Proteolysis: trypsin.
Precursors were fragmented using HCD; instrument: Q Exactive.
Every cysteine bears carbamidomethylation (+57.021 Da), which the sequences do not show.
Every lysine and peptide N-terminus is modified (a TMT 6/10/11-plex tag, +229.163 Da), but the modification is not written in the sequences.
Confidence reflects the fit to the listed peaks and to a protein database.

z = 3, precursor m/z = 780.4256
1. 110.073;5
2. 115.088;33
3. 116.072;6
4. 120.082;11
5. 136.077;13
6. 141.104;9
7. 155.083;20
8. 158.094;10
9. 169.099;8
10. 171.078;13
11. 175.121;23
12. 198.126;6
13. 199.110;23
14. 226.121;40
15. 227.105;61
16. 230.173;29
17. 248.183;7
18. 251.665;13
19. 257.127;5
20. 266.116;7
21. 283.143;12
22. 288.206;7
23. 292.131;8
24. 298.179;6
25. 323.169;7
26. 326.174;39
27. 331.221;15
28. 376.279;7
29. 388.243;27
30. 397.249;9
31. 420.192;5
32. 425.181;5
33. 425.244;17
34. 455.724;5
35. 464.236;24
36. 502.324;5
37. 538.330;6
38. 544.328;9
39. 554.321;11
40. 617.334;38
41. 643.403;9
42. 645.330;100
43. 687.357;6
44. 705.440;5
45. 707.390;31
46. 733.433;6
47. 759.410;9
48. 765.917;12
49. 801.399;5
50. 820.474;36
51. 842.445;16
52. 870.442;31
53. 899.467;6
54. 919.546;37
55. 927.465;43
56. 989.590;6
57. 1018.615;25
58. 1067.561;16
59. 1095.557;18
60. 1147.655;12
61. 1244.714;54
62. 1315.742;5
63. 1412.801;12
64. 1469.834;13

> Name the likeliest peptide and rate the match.
TGPCPQGPAPEVVIYQQLR, very high, 99%

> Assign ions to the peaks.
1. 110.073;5 ?
2. 115.088;33 ?
3. 116.072;6 ?
4. 120.082;11 ?
5. 136.077;13 imm(Y)
6. 141.104;9 internal PA-CO
7. 155.083;20 internal GP
8. 158.094;10 y1-NH3
9. 169.099;8 internal PA
10. 171.078;13 ?
11. 175.121;23 y1
12. 198.126;6 internal PQ-CO
13. 199.110;23 internal PE-CO
14. 226.121;40 internal PQ
15. 227.105;61 internal PE
16. 230.173;29 tag ion
17. 248.183;7 ?
18. 251.665;13 ?
19. 257.127;5 internal QQ
20. 266.116;7 ?
21. 283.143;12 internal PQG
22. 288.206;7 y2
23. 292.131;8 internal YQ
24. 298.179;6 ?
25. 323.169;7 ?
26. 326.174;39 internal PEV
27. 331.221;15 b1
28. 376.279;7 ?
29. 388.243;27 b2
30. 397.249;9 ?
31. 420.192;5 internal YQQ
32. 425.181;5 ?
33. 425.244;17 internal PEVV
34. 455.724;5 ?
35. 464.236;24 ?
36. 502.324;5 ?
37. 538.330;6 internal PEVVI
38. 544.328;9 y4
39. 554.321;11 ?
40. 617.334;38 a4
41. 643.403;9 ?
42. 645.330;100 b4
43. 687.357;6 ?
44. 705.440;5 ?
45. 707.390;31 y5
46. 733.433;6 ?
47. 759.410;9 ?
48. 765.917;12 ?
49. 801.399;5 ?
50. 820.474;36 y6
51. 842.445;16 a6
52. 870.442;31 b6
53. 899.467;6 a7
54. 919.546;37 y7
55. 927.465;43 b7
56. 989.590;6 ?
57. 1018.615;25 y8
58. 1067.561;16 a9
59. 1095.557;18 b9
60. 1147.655;12 y9
61. 1244.714;54 y10
62. 1315.742;5 y11
63. 1412.801;12 y12
64. 1469.834;13 y13

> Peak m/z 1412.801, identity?
m/z 1412.801 is identified as y12, representing the last 12 residues (PAPEVVIYQQLR), charge 1+.

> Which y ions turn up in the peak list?
y1, y2, y4, y5, y6, y7, y8, y9, y10, y11, y12 and y13.

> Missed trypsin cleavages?
No, none.

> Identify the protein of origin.
Prostaglandin reductase 1 (Ptgr1, Q91YR9, Mus musculus), residues 248 to 266.